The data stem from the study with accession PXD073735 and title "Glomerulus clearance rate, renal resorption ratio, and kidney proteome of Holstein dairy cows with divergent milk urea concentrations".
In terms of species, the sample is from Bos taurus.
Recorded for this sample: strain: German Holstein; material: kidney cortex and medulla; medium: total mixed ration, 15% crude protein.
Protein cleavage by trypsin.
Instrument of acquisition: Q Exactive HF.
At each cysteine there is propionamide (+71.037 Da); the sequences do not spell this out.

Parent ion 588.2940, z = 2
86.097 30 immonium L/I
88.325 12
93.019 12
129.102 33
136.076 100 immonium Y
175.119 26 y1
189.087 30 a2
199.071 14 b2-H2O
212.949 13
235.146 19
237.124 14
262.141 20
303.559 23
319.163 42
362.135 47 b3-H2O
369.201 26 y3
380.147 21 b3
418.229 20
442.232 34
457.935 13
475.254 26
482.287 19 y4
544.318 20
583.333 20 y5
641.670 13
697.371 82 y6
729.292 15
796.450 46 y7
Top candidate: DTYVNTIGHR
Assignment confidence: 99%
Precursor mass error: +0.3 ppm | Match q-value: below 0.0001 | Neutral mass: 1174.573 Da | Residues whose order the peaks leave open: D1-Y3, G8-H9